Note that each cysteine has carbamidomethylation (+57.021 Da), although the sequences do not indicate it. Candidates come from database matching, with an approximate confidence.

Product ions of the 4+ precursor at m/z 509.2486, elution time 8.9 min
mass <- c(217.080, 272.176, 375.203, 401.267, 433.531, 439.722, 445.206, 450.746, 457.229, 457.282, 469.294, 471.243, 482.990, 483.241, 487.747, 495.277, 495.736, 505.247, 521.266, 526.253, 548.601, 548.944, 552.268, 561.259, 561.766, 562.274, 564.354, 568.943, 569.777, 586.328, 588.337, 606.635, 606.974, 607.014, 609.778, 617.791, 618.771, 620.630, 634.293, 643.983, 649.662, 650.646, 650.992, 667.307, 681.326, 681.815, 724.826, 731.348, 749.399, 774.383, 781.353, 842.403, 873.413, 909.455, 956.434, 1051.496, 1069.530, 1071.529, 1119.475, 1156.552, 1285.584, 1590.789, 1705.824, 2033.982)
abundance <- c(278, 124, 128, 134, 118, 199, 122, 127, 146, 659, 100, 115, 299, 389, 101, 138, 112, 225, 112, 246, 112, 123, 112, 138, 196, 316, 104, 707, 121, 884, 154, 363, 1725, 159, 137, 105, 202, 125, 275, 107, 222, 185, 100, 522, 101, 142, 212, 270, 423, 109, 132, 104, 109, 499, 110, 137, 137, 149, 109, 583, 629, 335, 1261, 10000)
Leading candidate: SEIDKKPDAGDEYEGKPR
Probability: 99%
Lower-ranked matches: nothing close
Molecular formula: C86H136N24O33
Backbone bonds with an ion: 14 of 17
Fragment assignments: 2033.982 precursor | 586.328 y5 | 568.943 y15(3+) | 457.282 y4 | 1285.584 b12 | 1156.552 b11 | 667.307 y12(2+) | 909.455 y16(2+) | 749.399 y6 | 606.635 y16(3+) | 217.080 b2 | 634.293 b12-H2O(2+) | 731.348 y13(2+) | 649.662 y17(3+) | 724.826 b13(2+) | 618.771 y11(2+) | 439.722 y7(2+) | 457.229 b8(2+) | 561.259 y10(2+) | 609.778 y11-H2O(2+) | 375.203 y6(2+) | 620.630 b17(3+) | 272.176 y2 | 445.206 y12(3+) | 569.777 b11-H2O(2+) | 521.266 b10(2+) | 552.268 y10-H2O(2+) | 873.413 b16-NH3(2+)

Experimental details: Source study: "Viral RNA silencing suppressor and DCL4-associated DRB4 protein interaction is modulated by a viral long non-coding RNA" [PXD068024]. This sample is of Nicotiana benthamiana origin. Recorded for this sample: material: leaf; treatment: TurboID-EYFP-p14 (bait); extract: streptavidin enrichment of biotinylated proteins; dose: 200 µM biotin; time: 40 h post-infiltration plus 6 h biotin; method: timsTOF Pro 2, DDA. The protease here was trypsin.